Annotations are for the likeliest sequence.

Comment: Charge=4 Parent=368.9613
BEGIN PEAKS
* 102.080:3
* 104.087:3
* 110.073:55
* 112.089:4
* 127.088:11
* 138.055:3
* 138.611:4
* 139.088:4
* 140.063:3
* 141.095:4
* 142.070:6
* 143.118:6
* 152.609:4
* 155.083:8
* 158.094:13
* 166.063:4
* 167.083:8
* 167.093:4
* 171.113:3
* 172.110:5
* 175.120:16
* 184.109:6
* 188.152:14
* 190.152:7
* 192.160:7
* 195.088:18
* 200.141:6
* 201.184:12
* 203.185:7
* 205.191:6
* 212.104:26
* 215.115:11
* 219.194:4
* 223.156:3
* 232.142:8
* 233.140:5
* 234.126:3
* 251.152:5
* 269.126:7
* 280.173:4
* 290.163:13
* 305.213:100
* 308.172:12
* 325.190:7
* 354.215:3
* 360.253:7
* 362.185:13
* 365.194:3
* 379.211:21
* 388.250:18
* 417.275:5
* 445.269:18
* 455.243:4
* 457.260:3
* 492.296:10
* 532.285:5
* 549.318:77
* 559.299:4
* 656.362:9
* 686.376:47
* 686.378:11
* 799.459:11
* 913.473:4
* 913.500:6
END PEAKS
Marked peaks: 110.07: imm H | 112.09: imm R-NH3 | 127.09: int GP-CO | 143.12: int GL-CO | 155.08: int GP | 158.09: y1-NH3 | 167.09: int HG-CO | 171.11: int GL | 175.12: y1 | 184.11: int PN-CO | 195.09: int HG | 212.10: int PN | 215.12: y2-NH3 | 223.16: int LH-CO | 232.14: y2 | 251.15: int LH | 269.13: int GPN | 305.21: intact tag | 308.17: int LHG | 325.19: int PNL | 362.19: y3-NH3 | 365.19: int NLH | 379.21: y3 | 445.27: b2-H2O | 455.24: int HGLF | 457.26: y8 2+ | 492.30: y4 | 532.29: y5-NH3 | 549.32: y5 | 656.36: b4-H2O | 686.38: y6 | 799.46: y7 | 913.50: y8
Best candidate: [+304.2054]-TGPNLHGLFGR (confidence 99%)
Elemental formula: C59[13C]7H105N20[15N]O17
Calculated mass: 1471.8203 Da
Backbone bonds with an ion: 8 of 10
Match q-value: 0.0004

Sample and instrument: Source species: Felis catus. Recorded for this sample: time: 7 days post-infection. The protease here was trypsin. Acquisition instrument: TripleTOF 5600.